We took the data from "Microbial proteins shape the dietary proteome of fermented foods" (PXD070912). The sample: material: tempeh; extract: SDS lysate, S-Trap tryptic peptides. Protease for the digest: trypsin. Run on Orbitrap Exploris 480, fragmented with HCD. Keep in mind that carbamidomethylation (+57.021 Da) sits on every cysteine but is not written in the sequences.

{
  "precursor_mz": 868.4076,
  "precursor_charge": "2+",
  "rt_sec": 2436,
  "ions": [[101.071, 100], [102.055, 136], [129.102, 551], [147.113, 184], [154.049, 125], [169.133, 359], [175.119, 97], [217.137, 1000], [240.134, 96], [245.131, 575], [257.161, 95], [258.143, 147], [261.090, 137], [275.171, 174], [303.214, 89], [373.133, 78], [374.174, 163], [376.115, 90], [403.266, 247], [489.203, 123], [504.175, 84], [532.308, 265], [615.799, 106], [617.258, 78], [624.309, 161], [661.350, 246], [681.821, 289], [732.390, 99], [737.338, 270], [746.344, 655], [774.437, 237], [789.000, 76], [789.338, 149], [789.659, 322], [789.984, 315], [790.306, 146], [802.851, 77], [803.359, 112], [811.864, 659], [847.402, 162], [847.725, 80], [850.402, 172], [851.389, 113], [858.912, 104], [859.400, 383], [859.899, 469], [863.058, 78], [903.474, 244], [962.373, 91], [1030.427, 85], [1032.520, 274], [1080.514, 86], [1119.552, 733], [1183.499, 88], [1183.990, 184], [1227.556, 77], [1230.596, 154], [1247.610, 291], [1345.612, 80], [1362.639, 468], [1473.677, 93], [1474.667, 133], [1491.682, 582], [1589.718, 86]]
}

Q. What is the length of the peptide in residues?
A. It has 14 residues.

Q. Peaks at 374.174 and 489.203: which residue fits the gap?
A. Peak-to-peak difference 115.029; matches asparagine (N) with deamidation, residue mass 115.027.

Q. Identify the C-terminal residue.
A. Lysine (K)

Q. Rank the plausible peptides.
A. IMEN[+0.9840]QSEELEEKQK
Confidence in the match: 0.99

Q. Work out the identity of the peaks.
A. 217.137 is a(2), 1119.552 is y(9), 811.864 is y(13)++, 746.344 is y(12)++, 1491.682 is y(12), 245.131 is b(2), 129.102 is y(1)-H2O, 859.899 is p-NH3++, 1362.639 is y(11), 859.400 is p-H2O++, 1247.610 is y(10), 681.821 is y(11)++, 1032.520 is y(8), 737.338 is y(12)-H2O++, 532.308 is y(4), 403.266 is y(3), 661.350 is y(5), 903.474 is y(7), 774.437 is y(6), 147.113 is y(1), 275.171 is y(2), 374.174 is b(3), 624.309 is y(10)++, 258.143 is y(2)-NH3, 261.090 is internal ME, 102.055 is immonium E, 489.203 is b(4), 803.359 is y(13)-H2O++ isotope, 615.799 is y(10)-NH3++, 101.071 is immonium Q, 257.161 is y(2)-H2O, 1473.677 is y(12)-H2O, 962.373 is b(8), 376.115 is internal MEN[+0.9840], 504.175 is internal MEN[+0.9840]Q, 1345.612 is y(11)-NH3, 617.258 is b(5), 373.133 is internal EN[+0.9840]Q, 802.851 is y(13)-H2O++

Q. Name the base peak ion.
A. For m/z 217.137, the assignment is a(2): the first 2 residues (IM), charge 1+, minus CO.

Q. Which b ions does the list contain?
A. b2, b3, b4, b5 and b8.

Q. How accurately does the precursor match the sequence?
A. Calculation gives m/z 868.4064, hence an error of +1.4 ppm.

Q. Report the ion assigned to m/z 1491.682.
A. That's y(12) at m/z 1491.682, in other words the last 12 residues (ENQSEELEEKQK), charge 1+.